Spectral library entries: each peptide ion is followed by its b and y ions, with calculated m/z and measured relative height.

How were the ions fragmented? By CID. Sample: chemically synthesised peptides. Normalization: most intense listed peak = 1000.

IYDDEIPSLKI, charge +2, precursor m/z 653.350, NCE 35
  260.197 [116] <y2>
  277.155 [106] <b2>
  279.186 [4] <y5^2+>
  373.281 [18] <y3>
  392.182 [50] <b3>
  400.250 [1] <y7^2+>
  460.313 [40] <y4>
  507.209 [51] <b4>
  515.277 [2] <y9^2+>
  557.366 [1000] <y5>
  587.803 [35] <b10^2+>
  596.808 [47] <y10^2+>
  636.251 [148] <b5>
  670.450 [106] <y6>
  749.335 [552] <b6>
  799.492 [52] <y7>
  846.388 [19] <b7>
  914.519 [86] <y8>
  933.420 [22] <b8>
  1029.546 [503] <y9>
  1046.504 [234] <b9>
  1174.599 [26] <b10>
  1192.610 [42] <y10>

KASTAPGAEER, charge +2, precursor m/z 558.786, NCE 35
  175.119 [75] <y1>
  200.139 [54] <b2>
  230.132 [30] <b5^2+>
  287.171 [32] <b3>
  304.162 [274] <y2>
  329.661 [133] <y6^2+>
  342.687 [44] <b8^2+>
  388.219 [51] <b4>
  407.209 [64] <b9^2+>
  415.704 [72] <y8^2+>
  433.204 [187] <y3>
  459.220 [321] <y9^2+>
  459.256 [321] <b5>
  471.730 [111] <b10^2+>
  658.315 [1000] <y6>
  684.367 [50] <b8>
  729.353 [212] <y7>
  813.410 [236] <b9>
  830.400 [223] <y8>
  917.432 [431] <y9>
  942.453 [124] <b10>
  988.469 [406] <y10>

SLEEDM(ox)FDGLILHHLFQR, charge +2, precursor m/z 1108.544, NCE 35
  330.166 [12] <b3>
  450.246 [114] <y3>
  563.330 [114] <y4>
  574.235 [36] <b5>
  617.364 [65] <y10^2+>
  700.389 [430] <y5>
  721.271 [66] <b6>
  748.412 [26] <y12^2+>
  758.853 [14] <b13^2+>
  821.930 [346] <y13^2+>
  827.383 [32] <b14^2+>
  837.448 [486] <y6>
  868.339 [70] <b7>
  879.443 [181] <y14^2+>
  943.965 [143] <y15^2+>
  950.532 [455] <y7>
  957.459 [37] <b16^2+>
  983.366 [219] <b8>
  1008.486 [136] <y16^2+>
  1021.488 [53] <b17^2+>
  1040.388 [68] <b9>
  1063.616 [332] <y8>
  1153.472 [52] <b10>
  1176.700 [48] <y9>
  1233.721 [1000] <y10>
  1266.556 [61] <b11>
  1348.748 [124] <y11>
  1379.640 [53] <b12>
  1495.817 [46] <y12>
  1516.699 [130] <b13>
  1642.852 [21] <y13>
  1653.758 [62] <b14>
  1757.879 [7] <y14>
  1766.842 [58] <b15>
  1913.910 [12] <b16>

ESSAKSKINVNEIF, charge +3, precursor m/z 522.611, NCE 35
  166.086 [94] <y1>
  217.082 [2] <b2>
  279.170 [6] <y2>
  304.114 [1] <b3>
  375.151 [3] <b4>
  408.213 [3] <y3>
  416.232 [1] <b8^2+>
  488.777 [2] <y8^2+>
  503.246 [4] <b5>
  522.788 [1] <b10^2+>
  532.293 [1] <y9^2+>
  579.809 [5] <b11^2+>
  590.278 [1] <b6>
  596.340 [1] <y10^2+>
  621.324 [1] <y5>
  644.331 [115] <b12^2+>
  675.375 [5] <y12^2+>
  700.873 [1000] <b13^2+>
  718.373 [2] <b7>
  718.891 [2] <y13^2+>
  735.367 [1] <y6>
  831.457 [1] <b8>
  945.500 [1] <b9>
  1044.568 [1] <b10>
  1158.611 [1] <b11>

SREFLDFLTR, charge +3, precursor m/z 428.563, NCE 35
  175.119 [56] <y1>
  187.095 [34] <b3^2+>
  195.129 [33] <y3^2+>
  244.140 [29] <b2>
  260.629 [27] <b4^2+>
  268.663 [550] <y4^2+>
  276.167 [955] <y2>
  317.171 [530] <b5^2+>
  326.177 [404] <y5^2+>
  373.183 [43] <b3>
  374.685 [880] <b6^2+>
  382.719 [118] <y6^2+>
  389.251 [781] <y3>
  448.219 [1000] <b7^2+>
  456.253 [10] <y7^2+>
  504.761 [343] <b8^2+>
  520.251 [163] <b4>
  536.319 [450] <y4>
  555.285 [99] <b9^2+>
  633.336 [386] <b5>
  651.346 [403] <y5>
  748.362 [283] <b6>
  764.430 [6] <y6>
  895.431 [57] <b7>

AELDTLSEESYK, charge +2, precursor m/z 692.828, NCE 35
  201.087 [59] <b2>
  310.176 [38] <y2>
  314.171 [82] <b3>
  397.208 [141] <y3>
  428.208 [3] <y7^2+>
  429.198 [117] <b4>
  478.732 [12] <y8^2+>
  526.251 [147] <y4>
  530.246 [171] <b5>
  536.246 [16] <y9^2+>
  592.788 [364] <y10^2+>
  643.330 [381] <b6>
  655.293 [247] <y5>
  657.309 [65] <y11^2+>
  730.362 [80] <b7>
  742.325 [1000] <y6>
  855.409 [371] <y7>
  859.404 [55] <b8>
  956.457 [362] <y8>
  988.447 [73] <b9>
  1071.484 [459] <y9>
  1075.479 [41] <b10>
  1184.568 [428] <y10>
  1238.542 [30] <b11>
  1313.611 [1] <y11>